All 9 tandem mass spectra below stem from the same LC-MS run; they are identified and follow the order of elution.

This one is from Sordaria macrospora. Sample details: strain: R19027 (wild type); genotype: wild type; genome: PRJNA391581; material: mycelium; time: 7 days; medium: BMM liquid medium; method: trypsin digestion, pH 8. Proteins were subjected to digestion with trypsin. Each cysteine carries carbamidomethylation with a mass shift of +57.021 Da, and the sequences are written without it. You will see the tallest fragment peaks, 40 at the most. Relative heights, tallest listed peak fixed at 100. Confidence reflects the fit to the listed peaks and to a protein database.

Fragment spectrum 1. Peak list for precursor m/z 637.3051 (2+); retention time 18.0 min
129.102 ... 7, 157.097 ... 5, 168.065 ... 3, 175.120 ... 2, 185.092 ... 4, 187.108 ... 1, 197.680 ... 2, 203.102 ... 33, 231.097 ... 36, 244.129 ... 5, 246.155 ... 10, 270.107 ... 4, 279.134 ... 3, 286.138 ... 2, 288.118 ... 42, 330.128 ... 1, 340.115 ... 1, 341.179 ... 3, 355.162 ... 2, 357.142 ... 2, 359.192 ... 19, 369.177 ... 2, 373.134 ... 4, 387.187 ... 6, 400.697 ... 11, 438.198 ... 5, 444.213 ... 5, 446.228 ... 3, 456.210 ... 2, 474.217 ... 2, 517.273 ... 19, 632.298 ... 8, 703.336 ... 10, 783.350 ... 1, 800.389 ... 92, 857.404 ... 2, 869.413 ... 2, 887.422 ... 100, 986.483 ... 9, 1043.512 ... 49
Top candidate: TEGVSPADAAEAR
Estimated probability: 99%
PTMs: none; Formula: C51H84N16O22; Theoretical neutral mass: 1272.5946 Da; Precursor error: +0.8 ppm; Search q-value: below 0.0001; Protein match: Uncharacterized protein (SMACR_06737, A0A8S8ZRH3); Taxon: Sordaria macrospora
Fragment ions: 887.422 y9+, 800.389 y8+, 1043.512 y11+, 288.118 b3+, 231.097 b2+, 203.102 a2+, 517.273 y5+, 359.192 a4+, 400.697 y8++, 246.155 y2+, 703.336 y7+, 986.483 y10+, 632.298 y6+, 129.102 GV-CO internal, 387.187 b4+, 244.129 GVS internal, 444.213 y9++, 157.097 GV internal, 270.107 b3-H2O+, 185.092 SP internal, 341.179 GVSP internal, 869.413 y9-H2O+, 175.120 y1+, 474.217 b5+, 355.162 PADA internal, 369.177 b4-H2O+, 286.138 EGV internal, 456.210 b5-H2O+, 187.108 VS internal

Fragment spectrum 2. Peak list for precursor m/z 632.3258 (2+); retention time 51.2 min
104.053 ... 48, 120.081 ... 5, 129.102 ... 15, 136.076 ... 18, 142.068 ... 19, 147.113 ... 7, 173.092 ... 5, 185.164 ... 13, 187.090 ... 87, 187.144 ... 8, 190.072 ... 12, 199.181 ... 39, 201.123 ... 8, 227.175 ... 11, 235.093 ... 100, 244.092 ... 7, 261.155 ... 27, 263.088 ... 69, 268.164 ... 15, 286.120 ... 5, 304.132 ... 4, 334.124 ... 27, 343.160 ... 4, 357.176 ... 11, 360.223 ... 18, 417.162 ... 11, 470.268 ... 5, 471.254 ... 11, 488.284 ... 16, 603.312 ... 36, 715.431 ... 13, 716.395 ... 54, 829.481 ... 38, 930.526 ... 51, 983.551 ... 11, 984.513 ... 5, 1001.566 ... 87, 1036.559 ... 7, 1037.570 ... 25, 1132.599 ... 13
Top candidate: MMATLLDQVNK
Estimated probability: 99%
PTMs: none; Formula: C53H94N14O17S2; Theoretical neutral mass: 1262.6363 Da; Precursor error: +0.6 ppm; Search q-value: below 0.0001; Protein match: Hsp90 chaperone protein kinase-targeting subunit (SMACR_01906, A0A8S8ZTC9); Taxon: Sordaria macrospora
Fragment ions: 235.093 a2+, 1001.566 y9+, 263.088 b2+, 716.395 y6+, 930.526 y8+, 104.053 imm. M, 199.181 LL-CO internal, 829.481 y7+, 603.312 y5+, 334.124 b3+, 261.155 y2+, 360.223 y3+, 488.284 y4+, 129.102 y1-H2O+, 1132.599 y10+, 227.175 LL internal, 471.254 y4-NH3+, 357.176 LDQ internal, 417.162 b4-H2O+, 983.551 y9-H2O+, 147.113 y1+, 244.092 DQ internal, 173.092 AT internal, 286.120 MAT-H2O internal, 343.160 DQV internal, 304.132 MAT internal

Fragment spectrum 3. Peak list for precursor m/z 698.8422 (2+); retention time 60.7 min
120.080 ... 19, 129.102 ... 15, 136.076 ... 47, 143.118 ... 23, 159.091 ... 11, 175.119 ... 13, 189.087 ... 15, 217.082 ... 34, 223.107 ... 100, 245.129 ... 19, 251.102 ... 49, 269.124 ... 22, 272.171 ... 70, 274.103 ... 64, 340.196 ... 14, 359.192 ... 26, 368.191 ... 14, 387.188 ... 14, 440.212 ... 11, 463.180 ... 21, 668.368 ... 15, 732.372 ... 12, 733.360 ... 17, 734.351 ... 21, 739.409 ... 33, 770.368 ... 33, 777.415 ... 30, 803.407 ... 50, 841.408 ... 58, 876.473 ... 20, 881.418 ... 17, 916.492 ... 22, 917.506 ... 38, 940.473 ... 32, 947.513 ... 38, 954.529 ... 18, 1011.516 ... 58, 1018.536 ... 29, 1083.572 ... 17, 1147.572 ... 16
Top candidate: SYETIADM(+15.99)VVPR
Estimated probability: 99%
PTMs: oxidation on M8; Formula: C60H97N15O21S; Theoretical neutral mass: 1395.6704 Da; Precursor error: -0.4 ppm; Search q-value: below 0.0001; Protein match: V-type proton ATPase subunit C (SMACR_08457, A0A8S8ZI23); Taxon: Sordaria macrospora
Fragment ions: 223.107 a2+, 272.171 y2+, 803.407 y7+, 251.102 b2+, 136.076 imm. Y, 739.409 y7-CH4SO+, 916.492 y8+, 463.180 b4-H2O+, 668.368 y6-CH4SO+, 175.119 y1+, 732.372 y6+

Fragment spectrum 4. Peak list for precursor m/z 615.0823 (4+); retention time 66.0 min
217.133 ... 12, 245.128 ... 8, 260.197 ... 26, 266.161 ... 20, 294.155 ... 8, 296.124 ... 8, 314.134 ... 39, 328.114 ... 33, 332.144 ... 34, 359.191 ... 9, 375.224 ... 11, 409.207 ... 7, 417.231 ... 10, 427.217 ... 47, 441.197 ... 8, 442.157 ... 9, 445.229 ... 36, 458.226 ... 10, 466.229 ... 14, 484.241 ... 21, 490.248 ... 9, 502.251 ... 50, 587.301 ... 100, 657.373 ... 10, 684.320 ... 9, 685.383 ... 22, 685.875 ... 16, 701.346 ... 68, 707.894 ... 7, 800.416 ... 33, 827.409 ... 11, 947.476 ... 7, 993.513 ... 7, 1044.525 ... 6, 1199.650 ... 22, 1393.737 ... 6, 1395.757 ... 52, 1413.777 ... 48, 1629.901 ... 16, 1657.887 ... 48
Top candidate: HKGWIVNLGHGITPFVNPDDLK
Estimated probability: 90%
PTMs: none; Formula: C114H173N31O30; Theoretical neutral mass: 2456.2965 Da; Precursor error: +1.5 ppm; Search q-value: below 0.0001; Protein match: Uroporphyrinogen decarboxylase (SMACR_04821, A0A8S8ZYJ6); Taxon: Sordaria macrospora
Fragment ions: 587.301 y5+, 701.346 y6+, 1395.757 b13-H2O+, 1413.777 b13+, 1657.887 b15+, 800.416 y7+, 328.114 PDD internal, 260.197 y2+, 1199.650 b11+, 266.161 b2+, 1629.901 a15+, 217.133 PF-CO internal, 375.224 y3+, 442.157 NPDD internal, 490.248 y4+, 684.320 y6-NH3+, 441.197 PDDL internal, 294.155 y5++, 245.128 PF internal, 947.476 y8+, 1044.525 y9+

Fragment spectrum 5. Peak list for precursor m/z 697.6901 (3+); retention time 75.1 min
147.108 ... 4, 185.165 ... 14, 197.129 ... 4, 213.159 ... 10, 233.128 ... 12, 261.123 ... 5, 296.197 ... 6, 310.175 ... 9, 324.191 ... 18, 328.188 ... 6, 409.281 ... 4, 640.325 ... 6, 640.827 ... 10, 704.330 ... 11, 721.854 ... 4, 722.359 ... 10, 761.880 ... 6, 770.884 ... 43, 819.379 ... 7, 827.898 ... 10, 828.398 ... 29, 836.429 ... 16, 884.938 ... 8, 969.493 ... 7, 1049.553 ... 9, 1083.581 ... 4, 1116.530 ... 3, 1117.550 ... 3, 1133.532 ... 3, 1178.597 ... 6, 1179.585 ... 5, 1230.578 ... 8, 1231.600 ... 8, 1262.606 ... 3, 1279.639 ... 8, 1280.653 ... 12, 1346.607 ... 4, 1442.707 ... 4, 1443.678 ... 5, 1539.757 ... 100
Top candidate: (-17.03)-QIVIDPYTEGRPPAFNYK
Estimated probability: 99%
PTMs: cyclisation to pyroglutamate on the N-terminus; Formula: C98H143N23O28; Theoretical neutral mass: 2090.0473 Da; Precursor error: +0.6 ppm; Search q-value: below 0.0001; Protein match: Flavin reductase like domain-containing protein (SMACR_05303, A0A8S8ZZ50); Taxon: Sordaria macrospora
Fragment ions: 1539.757 y13+, 324.191 b3+, 836.429 y7+, 185.165 IV-CO internal, 233.128 PY-CO internal, 827.898 y14++, 213.159 IV internal, 1049.553 y9+, 310.175 y2+, 1279.639 y11+, 819.379 y14-NH3++, 296.197 a3+, 1178.597 y10+, 328.188 VID internal, 640.325 y11++, 261.123 PY internal, 721.854 y12++, 1442.707 y12+, 197.129 a2+, 1262.606 y11-NH3+

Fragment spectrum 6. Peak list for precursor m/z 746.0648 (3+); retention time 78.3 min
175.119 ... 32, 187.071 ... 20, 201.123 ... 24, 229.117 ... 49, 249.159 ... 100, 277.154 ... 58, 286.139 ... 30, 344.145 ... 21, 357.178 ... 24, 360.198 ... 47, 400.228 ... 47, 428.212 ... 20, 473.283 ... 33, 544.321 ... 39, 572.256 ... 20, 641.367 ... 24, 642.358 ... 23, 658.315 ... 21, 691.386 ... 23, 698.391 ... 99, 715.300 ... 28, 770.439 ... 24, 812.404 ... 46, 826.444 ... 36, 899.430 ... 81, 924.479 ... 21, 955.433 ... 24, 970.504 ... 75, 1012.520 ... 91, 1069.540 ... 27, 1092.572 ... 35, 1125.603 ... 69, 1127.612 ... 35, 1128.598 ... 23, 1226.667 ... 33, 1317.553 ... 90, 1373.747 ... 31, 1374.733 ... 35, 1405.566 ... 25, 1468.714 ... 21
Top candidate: IYISGDTLFVDELKEIPQR
Estimated probability: 90%
PTMs: none; Formula: C102H162N24O32; Theoretical neutral mass: 2235.1787 Da; Precursor error: -2.7 ppm; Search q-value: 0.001; Protein match: Metallo-beta-lactamase domain-containing protein (SMACR_08785, A0A8S8ZPD6); Taxon: Sordaria macrospora
Fragment ions: 249.159 a2+, 277.154 b2+, 400.228 y3+, 1127.612 y9+, 1226.667 y10+, 175.119 y1+, 1373.747 y11+, 770.439 y6+, 642.358 y5+, 344.145 VDE internal
Probably mixed in: AGLDALDIDEVILSGGTSHTPR [z=3] - 357.178 b4+, 428.212 b5+, 812.404 y8+, 899.430 y9+, 1012.520 y10+, 1125.603 y11+

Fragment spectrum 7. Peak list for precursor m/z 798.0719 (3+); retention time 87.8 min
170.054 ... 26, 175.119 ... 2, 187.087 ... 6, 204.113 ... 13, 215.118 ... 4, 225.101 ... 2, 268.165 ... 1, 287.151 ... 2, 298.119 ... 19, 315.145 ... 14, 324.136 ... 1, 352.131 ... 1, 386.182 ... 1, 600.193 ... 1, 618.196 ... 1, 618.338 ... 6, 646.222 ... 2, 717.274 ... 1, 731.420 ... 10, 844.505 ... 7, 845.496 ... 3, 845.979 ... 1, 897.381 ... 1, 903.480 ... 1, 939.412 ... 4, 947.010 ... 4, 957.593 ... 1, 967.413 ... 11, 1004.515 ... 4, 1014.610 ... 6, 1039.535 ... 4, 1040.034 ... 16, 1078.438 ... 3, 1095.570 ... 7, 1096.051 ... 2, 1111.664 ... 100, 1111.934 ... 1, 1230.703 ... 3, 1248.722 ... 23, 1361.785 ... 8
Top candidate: WQADSDNDVLHPGIIIAAMGLR
Estimated probability: 99%
PTMs: none; Formula: C105H166N30O32S; Theoretical neutral mass: 2391.2005 Da; Precursor error: -2.8 ppm; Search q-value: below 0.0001; Protein match: FACT complex subunit (SMACR_03231, A0A8S8ZZT4); Taxon: Sordaria macrospora
Fragment ions: 1111.664 y11+, 1248.722 y12+, 298.119 b2-NH3+, 315.145 b2+, 731.420 y7+, 844.505 y8+, 618.338 y6+, 1014.610 y10+, 1039.535 y20++, 175.119 y1+, 287.151 a2+, 957.593 y9+, 386.182 b3+, 268.165 PGI internal

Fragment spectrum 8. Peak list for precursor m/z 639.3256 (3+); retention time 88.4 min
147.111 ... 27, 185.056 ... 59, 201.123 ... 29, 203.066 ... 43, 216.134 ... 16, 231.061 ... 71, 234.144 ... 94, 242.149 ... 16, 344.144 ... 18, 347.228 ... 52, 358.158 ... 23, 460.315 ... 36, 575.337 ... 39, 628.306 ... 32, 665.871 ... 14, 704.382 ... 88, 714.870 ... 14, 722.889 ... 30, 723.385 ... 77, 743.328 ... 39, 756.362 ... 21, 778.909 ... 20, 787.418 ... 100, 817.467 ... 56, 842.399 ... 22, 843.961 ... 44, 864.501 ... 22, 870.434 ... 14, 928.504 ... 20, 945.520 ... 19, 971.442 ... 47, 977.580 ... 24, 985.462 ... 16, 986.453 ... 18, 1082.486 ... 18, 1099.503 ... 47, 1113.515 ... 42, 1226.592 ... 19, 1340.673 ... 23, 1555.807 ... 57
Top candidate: DDLQDRVEQLEDILSK
Estimated probability: 99%
PTMs: none; Formula: C80H134N22O32; Theoretical neutral mass: 1914.9535 Da; Precursor error: +0.8 ppm; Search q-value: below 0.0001; Protein match: Glucosidase 2 subunit beta (SMACR_03320, A0A8S9A274); Taxon: Sordaria macrospora
Fragment ions: 234.144 y2+, 704.382 y6+, 231.061 b2+, 1555.807 y13-NH3+, 817.467 y7+, 347.228 y3+, 1099.503 b9+, 971.442 b8+, 203.066 a2+, 743.328 b6+, 575.337 y5+, 460.315 y4+, 722.889 y12++, 201.123 LS internal, 147.111 y1+, 358.158 LED internal, 842.399 b7+, 928.504 y8-NH3+, 945.520 y8+, 344.144 b3+, 216.134 y2-H2O+, 242.149 LQ internal

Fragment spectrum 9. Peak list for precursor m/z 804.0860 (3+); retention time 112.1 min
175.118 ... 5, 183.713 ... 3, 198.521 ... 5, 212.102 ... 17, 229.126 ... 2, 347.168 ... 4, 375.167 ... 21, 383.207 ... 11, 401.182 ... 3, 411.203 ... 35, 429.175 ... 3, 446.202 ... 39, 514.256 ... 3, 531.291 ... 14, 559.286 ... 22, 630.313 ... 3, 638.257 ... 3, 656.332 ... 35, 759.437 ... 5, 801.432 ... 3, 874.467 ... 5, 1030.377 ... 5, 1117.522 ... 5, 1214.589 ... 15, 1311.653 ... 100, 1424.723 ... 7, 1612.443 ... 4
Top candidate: QWIIPNYALPPNEDQTEILR
Estimated probability: 90%
PTMs: none; Formula: C110H168N28O33; Theoretical neutral mass: 2409.2329 Da; Precursor error: +1.4 ppm; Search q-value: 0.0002; Protein match: Glutamate decarboxylase (SMACR_01357, A0A8S8ZUT5); Taxon: Sordaria macrospora
Fragment ions: 1311.653 y11+, 446.202 PNYA internal, 411.203 b3-NH3+, 656.332 y11++, 559.286 y9++, 375.167 PNY internal, 212.102 PN internal, 1214.589 y10+, 1424.723 y12+, 874.467 y7+, 175.118 y1+, 759.437 y6+